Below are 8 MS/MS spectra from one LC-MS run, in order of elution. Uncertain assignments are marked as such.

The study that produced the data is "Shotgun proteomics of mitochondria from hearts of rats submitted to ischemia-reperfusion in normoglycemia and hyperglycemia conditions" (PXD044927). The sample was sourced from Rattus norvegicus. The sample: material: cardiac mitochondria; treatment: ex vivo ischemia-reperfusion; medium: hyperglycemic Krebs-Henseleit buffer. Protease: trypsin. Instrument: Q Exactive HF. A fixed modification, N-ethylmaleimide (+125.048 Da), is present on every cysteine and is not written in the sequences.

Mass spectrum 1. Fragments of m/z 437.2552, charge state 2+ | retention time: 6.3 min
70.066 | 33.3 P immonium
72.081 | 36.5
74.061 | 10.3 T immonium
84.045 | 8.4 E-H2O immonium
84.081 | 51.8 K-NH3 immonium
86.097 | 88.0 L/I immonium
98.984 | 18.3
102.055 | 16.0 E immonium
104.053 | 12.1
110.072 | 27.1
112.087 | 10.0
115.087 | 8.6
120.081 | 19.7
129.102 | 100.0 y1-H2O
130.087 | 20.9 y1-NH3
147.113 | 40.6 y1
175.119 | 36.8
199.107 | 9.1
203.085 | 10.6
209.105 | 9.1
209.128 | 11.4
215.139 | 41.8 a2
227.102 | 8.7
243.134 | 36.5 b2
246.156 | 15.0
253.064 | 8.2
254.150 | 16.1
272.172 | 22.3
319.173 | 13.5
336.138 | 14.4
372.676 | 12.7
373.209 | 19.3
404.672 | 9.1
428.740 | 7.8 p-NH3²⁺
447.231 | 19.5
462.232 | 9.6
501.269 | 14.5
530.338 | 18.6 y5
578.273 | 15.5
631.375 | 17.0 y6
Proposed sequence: LETPSAKK
Match confidence: 0.90
Precursor mass error: -1.0 ppm | Protein: Long-chain specific acyl-CoA dehydrogenase, mitochondrial (Acadl, P15650) | Species: Rattus norvegicus

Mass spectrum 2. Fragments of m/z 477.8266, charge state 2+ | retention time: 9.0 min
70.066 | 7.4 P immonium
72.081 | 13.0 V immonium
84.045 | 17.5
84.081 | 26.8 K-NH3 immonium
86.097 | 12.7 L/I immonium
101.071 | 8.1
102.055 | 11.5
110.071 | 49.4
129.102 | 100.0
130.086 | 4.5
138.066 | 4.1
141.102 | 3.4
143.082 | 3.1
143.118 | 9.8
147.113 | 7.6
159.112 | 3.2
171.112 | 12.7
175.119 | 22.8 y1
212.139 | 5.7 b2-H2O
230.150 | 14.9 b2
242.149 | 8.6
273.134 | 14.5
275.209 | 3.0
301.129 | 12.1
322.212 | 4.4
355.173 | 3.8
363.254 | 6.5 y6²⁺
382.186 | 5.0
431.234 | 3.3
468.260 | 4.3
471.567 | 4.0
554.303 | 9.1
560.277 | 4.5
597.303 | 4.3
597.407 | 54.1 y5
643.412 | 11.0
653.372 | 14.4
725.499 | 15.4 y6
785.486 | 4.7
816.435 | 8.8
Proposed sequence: TKKPVLIR
Match confidence: 0.85
Other candidates: none of these (0.15)
Precursor mass error: +0.1 ppm | Protein: Isoleucine--tRNA ligase, mitochondrial (Iars2, A0A0G2K261) | Species: Rattus norvegicus

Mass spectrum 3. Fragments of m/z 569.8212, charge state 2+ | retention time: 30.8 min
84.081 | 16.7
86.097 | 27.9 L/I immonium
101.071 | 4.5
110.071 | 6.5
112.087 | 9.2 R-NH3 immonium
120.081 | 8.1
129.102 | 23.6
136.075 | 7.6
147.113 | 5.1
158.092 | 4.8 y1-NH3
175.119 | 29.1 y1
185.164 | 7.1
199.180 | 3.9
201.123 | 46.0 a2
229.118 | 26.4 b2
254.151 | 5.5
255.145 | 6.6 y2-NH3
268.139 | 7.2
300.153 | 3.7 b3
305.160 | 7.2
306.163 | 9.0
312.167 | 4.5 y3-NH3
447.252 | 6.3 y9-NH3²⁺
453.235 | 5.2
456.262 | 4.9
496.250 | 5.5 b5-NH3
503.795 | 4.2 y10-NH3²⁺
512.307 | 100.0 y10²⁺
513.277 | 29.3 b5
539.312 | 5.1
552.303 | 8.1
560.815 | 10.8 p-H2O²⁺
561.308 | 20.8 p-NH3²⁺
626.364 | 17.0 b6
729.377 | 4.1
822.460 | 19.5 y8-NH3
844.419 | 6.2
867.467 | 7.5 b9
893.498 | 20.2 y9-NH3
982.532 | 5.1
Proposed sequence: DLAGRLPSGPR
Match confidence: 0.99
Precursor mass error: +2.1 ppm | Protein: Prohibitin-2 (Phb2, Q5XIH7) | Species: Rattus norvegicus

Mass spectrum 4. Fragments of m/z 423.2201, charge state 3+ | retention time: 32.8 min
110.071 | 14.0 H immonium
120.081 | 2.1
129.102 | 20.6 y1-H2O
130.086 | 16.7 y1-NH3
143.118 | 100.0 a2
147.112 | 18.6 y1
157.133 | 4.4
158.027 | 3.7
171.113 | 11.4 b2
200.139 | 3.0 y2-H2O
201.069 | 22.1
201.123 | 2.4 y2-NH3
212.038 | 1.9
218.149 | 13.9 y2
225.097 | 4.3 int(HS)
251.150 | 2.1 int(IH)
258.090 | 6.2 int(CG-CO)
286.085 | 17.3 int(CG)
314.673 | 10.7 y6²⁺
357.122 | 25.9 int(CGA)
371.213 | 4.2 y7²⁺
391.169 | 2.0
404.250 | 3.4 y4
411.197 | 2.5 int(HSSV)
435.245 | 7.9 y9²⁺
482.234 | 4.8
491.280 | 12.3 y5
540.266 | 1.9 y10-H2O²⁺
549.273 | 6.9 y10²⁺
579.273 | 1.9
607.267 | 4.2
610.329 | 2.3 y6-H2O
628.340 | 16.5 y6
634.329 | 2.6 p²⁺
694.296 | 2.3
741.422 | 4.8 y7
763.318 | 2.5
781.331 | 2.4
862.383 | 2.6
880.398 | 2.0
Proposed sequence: GLCGAIHSSVAK
Match confidence: 0.99
Precursor mass error: -0.5 ppm

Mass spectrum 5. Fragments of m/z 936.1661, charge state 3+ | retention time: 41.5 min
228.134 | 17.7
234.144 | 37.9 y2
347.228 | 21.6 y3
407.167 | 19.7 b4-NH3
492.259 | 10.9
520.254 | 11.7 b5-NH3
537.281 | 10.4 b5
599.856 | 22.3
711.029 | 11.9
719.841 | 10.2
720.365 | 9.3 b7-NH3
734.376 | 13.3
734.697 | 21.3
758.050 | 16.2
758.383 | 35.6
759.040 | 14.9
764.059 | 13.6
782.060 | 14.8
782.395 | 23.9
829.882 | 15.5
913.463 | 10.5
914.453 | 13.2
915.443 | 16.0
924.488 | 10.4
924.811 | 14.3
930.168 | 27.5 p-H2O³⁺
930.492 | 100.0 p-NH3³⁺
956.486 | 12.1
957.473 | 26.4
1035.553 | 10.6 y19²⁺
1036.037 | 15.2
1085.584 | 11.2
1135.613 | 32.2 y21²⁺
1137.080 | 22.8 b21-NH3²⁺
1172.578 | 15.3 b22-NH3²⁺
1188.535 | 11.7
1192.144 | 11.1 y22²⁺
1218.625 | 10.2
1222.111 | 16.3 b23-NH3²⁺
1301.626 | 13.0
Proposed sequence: QGTHITVVAHSRPVGHCLEAAAVLSK
Match confidence: 0.60
Other candidates: none of these (0.40)

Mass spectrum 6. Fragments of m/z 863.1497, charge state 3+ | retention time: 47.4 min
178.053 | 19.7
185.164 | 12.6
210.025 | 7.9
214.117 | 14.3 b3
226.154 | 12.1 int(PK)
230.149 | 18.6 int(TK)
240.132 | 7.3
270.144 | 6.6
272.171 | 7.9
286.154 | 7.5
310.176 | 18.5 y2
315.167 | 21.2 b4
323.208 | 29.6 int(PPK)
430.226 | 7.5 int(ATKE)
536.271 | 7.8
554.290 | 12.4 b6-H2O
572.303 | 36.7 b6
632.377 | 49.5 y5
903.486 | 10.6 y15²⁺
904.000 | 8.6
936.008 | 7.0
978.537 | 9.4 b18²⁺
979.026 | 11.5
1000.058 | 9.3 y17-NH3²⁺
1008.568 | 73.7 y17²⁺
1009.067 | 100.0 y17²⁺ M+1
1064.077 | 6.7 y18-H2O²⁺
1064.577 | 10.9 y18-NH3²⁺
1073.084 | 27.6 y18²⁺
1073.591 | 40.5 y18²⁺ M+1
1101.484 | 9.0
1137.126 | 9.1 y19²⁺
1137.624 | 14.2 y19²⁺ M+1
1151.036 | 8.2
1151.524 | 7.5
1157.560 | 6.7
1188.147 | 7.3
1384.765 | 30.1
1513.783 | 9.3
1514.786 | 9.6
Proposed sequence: AAATKEPIFIPRPGITYEPPKYK
Match confidence: 0.90
Precursor mass error: +2.4 ppm | Protein: Myosin-binding protein C, cardiac-type (Mybpc3, P56741) | Species: Rattus norvegicus

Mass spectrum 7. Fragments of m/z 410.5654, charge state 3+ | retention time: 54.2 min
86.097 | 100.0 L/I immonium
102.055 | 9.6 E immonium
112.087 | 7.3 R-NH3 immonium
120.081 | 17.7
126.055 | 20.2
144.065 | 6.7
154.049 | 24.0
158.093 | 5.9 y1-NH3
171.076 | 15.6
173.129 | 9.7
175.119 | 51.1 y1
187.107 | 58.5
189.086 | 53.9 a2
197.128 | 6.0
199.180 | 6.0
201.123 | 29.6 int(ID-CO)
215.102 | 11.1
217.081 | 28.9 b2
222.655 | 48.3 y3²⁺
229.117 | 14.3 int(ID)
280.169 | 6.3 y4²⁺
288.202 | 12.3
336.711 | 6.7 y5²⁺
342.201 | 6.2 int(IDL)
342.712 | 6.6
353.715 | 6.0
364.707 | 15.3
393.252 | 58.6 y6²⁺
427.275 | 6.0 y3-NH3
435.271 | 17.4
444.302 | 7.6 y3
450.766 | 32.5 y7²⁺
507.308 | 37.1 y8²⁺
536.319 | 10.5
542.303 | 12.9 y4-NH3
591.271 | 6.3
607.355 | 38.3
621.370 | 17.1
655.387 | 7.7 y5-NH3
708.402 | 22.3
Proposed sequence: SEIDLLDIRR
Match confidence: 0.99
Precursor mass error: -2.6 ppm | Protein: Annexin A3 (Anxa3, P14669) | Species: Rattus norvegicus

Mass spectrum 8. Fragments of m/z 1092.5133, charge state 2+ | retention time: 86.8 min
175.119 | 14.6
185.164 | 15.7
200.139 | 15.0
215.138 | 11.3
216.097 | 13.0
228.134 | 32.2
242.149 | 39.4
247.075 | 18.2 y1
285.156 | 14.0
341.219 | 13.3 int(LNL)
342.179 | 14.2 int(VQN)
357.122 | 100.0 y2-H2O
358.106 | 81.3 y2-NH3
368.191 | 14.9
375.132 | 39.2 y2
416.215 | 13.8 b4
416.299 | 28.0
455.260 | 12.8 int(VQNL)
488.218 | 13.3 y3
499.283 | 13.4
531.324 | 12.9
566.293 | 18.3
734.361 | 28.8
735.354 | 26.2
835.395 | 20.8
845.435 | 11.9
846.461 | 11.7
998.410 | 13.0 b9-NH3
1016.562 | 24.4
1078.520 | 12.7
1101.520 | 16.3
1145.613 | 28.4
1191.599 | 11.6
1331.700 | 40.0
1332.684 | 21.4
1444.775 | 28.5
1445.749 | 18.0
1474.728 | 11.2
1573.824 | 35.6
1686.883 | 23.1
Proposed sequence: ISNTYGTDYVQNLNLLQC
Match confidence: 0.90
Precursor mass error: -3.9 ppm | Protein: NADH-ubiquinone oxidoreductase chain 4L (Mt-nd4l, P05507) | Species: Rattus norvegicus
Likely co-fragmented peptide: NGLTLIELWEGLTVDDIRK [z=2] - b3 285.156, y3 416.299, y4 531.324, y10 1145.613, y11 1331.700, y12 1444.775, y13 1573.824